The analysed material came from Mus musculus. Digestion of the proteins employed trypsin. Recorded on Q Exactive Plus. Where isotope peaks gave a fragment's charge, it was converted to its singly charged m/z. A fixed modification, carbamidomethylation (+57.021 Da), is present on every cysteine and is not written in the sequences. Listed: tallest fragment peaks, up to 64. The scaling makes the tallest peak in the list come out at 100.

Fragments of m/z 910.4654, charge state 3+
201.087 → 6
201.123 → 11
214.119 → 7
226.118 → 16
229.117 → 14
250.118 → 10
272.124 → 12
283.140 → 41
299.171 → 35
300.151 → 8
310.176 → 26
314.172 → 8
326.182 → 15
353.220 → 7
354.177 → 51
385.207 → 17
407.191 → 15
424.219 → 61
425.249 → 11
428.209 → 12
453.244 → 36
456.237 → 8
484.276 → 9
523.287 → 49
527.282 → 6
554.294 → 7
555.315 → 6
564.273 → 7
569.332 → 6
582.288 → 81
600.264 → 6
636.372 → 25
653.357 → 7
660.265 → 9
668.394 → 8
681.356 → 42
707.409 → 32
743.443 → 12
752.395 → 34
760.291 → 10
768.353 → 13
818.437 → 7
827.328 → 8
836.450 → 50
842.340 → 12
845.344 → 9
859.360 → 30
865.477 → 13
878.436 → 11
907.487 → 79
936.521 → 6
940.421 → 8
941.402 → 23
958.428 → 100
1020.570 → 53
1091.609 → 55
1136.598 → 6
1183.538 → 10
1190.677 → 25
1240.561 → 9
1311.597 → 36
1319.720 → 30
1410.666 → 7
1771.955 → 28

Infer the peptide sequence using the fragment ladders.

Neutral precursor mass: 2728.374 Da, from m/z 910.4654 at charge 3+.

The y series is read from the C-terminus and starts from water plus a proton (19.018):
y2 310.176: +291.158 = a gap that could be K + Y
y3 424.219: +114.043 = N
y4 523.287: +99.068 = V
y5 636.372: +113.085 = L/I
y6 707.409: +71.037 = A
y7 836.450: +129.041 = E
y8 907.487: +71.037 = A
y9 1020.570: +113.083 = L/I
y10 1091.609: +71.039 = A
y11 1190.677: +99.068 = V
y12 1319.720: +129.043 = E
y 1771.955: +452.235 = residues not identified by this step
Going from the last y ion to the whole peptide (MH+): 957.43 = residues not identified by this step

Reading the b ions from the N-terminus, with a proton (1.007) as the start:
b 299.171: +298.164 = residues not identified by this step
b 428.209: +129.038 = E
b 600.264: +172.055 = a gap that could be D + G
b 760.291: +160.027 = C(+57.02)
b 859.360: +99.069 = V
b 958.428: +99.068 = V
b 1183.538: +225.110 = a gap that could be P + Q
b 1240.561: +57.023 = G
b 1311.597: +71.036 = A
b 1410.666: +99.069 = V

That gives [298.164]E[172.055]CVV[225.110]GAVEVALAEALVN[291.158]; these steps do not settle the rest. I and L are not distinguished.

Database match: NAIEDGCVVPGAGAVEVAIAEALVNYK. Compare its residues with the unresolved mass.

298.164 = NAI (calculated 298.164)
172.055 = DG (calculated 172.048)
225.110 = PGA (calculated 225.111)
291.158 = YK (calculated 291.158)
Whole peptide: calculated 2728.374 Da, measured 2728.374.

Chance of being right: 99%
Fragment assignments: {"int AE": 201.087, "int VE-CO": 201.123, "int VN": 214.119, "int PGA": 226.118, "int VE": 229.117, "int AEA": 272.124, "int PGAG": 283.140, "b(3)": 299.171, "y(2)": 310.176, "int AIE": 314.172, "int VVPG": 353.220, "int PGAGA": 354.177, "int AIAE": 385.207, "y(3)-NH3": 407.191, "y(3)": 424.219, "b(4)": 428.209, "int PGAGAV": 453.244, "y(4)": 523.287, "b(6)": 600.264, "y(5)": 636.372, "y(6)": 707.409, "b(7)": 760.291, "y(7)-H2O": 818.437, "y(7)": 836.450, "b(8)-NH3": 842.340, "b(8)": 859.360, "y(8)": 907.487, "b(9)-H2O": 940.421, "b(9)-NH3": 941.402, "b(9)": 958.428, "y(9)": 1020.570, "y(10)": 1091.609, "b(12)": 1183.538, "y(11)": 1190.677, "b(13)": 1240.561, "b(14)": 1311.597, "y(12)": 1319.720, "b(15)": 1410.666, "y(18)": 1771.955}